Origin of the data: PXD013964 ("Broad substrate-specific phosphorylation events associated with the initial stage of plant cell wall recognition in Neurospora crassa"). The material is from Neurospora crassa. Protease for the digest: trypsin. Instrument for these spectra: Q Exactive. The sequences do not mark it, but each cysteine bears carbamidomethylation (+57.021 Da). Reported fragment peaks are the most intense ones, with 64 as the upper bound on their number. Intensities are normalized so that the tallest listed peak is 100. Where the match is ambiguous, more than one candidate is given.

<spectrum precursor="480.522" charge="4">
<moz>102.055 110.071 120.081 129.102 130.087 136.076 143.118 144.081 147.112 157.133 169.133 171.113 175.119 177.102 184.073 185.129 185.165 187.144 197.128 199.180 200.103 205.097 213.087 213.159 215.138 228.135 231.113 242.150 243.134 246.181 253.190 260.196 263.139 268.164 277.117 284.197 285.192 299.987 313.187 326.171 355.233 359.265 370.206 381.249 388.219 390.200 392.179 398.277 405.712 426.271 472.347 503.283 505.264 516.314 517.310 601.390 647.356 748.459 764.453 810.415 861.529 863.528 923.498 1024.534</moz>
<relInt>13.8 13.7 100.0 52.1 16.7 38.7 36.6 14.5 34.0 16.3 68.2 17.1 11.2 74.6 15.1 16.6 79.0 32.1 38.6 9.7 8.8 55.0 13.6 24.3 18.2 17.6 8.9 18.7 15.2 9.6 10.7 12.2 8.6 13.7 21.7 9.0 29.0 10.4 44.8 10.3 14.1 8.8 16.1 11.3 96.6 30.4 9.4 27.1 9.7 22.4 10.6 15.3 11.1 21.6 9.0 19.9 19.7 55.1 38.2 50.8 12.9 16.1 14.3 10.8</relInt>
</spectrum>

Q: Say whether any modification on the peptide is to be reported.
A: No, none.

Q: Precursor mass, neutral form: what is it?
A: It is 1918.059 Da, since (m/z − 1.00728) × 4 gives that value.

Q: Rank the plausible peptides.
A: LAAGILGGLETIYMKPGSK (prob. 0.98)

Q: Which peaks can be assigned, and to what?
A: 147.112 (y1); 388.219 (y4); 516.314 (y5); 647.356 (y6); 810.415 (y7); 405.712 (y7^2); 923.498 (y8); 1024.534 (y9); 185.129 (b2); 313.187 (b4); 426.271 (b5); 129.102 (y1-18); 130.087 (y1-17); 370.206 (y4-18); 748.459 (b9-18); 157.133 (a2); 285.192 (a4); 398.277 (a5); 200.103 (int. AAG); 228.135 (int. LGG); 242.150 (int. AGI); 284.197 (int. GIL); 355.233 (int. AGIL); 102.055 (imm E); 136.076 (imm Y)

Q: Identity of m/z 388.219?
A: Ion: y4. m/z: 388.219. Corresponds to the last 4 residues (PGSK), charge 1+.

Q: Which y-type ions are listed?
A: y1, y4, y5, y6, y7, y8 and y9.

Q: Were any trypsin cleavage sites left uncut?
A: No.